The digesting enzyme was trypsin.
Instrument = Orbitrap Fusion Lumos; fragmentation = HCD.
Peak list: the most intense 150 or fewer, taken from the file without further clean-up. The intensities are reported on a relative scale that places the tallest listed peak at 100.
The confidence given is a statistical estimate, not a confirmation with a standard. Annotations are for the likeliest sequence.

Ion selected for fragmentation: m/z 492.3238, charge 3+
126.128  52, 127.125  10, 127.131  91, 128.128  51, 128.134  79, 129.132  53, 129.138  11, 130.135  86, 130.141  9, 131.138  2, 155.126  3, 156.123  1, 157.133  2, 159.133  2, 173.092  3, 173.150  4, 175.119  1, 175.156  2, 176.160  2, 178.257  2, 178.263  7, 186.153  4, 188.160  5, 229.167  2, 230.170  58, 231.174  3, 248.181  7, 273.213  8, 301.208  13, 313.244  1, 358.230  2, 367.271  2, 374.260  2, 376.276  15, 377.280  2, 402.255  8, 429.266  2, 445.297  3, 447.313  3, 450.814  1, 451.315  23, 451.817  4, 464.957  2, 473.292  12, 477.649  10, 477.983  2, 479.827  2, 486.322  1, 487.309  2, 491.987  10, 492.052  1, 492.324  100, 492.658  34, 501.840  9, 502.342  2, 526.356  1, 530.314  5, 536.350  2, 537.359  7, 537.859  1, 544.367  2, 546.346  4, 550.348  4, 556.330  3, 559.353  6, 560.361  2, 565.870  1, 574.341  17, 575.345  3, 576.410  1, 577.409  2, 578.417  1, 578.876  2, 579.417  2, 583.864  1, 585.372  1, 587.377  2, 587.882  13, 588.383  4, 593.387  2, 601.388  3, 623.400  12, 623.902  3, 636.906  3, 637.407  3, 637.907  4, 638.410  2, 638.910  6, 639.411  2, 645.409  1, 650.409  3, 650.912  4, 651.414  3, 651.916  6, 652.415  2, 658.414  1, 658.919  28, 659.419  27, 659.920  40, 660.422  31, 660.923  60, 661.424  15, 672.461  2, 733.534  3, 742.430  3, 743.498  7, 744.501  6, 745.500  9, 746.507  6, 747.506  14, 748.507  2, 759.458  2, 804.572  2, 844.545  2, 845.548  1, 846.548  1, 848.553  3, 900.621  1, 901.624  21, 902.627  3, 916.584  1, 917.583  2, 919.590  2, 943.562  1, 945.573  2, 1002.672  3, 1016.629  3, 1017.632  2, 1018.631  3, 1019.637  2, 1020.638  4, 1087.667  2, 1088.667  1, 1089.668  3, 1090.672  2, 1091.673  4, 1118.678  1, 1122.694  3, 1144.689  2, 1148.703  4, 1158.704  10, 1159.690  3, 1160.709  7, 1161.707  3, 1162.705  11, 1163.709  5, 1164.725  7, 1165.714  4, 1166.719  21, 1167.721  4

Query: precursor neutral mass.
1473.950 Da, from (m/z − 1.00728) × 3.

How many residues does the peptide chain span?
A total of 8 residues.

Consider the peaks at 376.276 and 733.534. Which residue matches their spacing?
The spacing of 357.258 matches lysine (K) with a TMT 6/10/11-plex tag, whose residue mass is 357.258.

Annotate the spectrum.
376.276 y1; 733.534 y2; 367.271 y2²⁺; 804.572 y3; 901.624 y4; 451.315 y4²⁺; 1002.672 y5; 501.840 y5²⁺; 537.359 y6²⁺; 587.882 y7²⁺; 301.208 b1; 402.255 b2; 473.292 b3; 574.341 b4; 742.430 b6; 550.348 b7²⁺; 578.876 y7-H2O²⁺; 556.330 b4-H2O; 273.213 a1; 374.260 a2; 445.297 a3; 546.346 a4; 486.322 p-H2O³⁺; 492.324 p³⁺; 526.356 internal PAK[+229.1629]; 230.170 tag ion; 126.128 reporter; 127.125 reporter; 127.131 reporter; 128.128 reporter; 128.134 reporter; 129.132 reporter; 129.138 reporter; 130.135 reporter; 130.141 reporter; 131.138 reporter; 231.174 tag ion+i; 377.280 y1+i; 451.817 y4²⁺+i; 492.658 p³⁺+i; 502.342 y5²⁺+i; 537.859 y6²⁺+i; 575.345 b4+i; 588.383 y7²⁺+i; 902.627 y4+i

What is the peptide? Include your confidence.
[+229.1629]-ATATPAK[+229.1629]K[+229.1629] (confidence 0.99)

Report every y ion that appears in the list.
y1, y2, y3, y4, y5, y6 and y7.

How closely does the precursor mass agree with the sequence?
Taking 492.3235 as the calculated m/z, the error equals +0.6 ppm.

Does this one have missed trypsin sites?
1, namely after K7.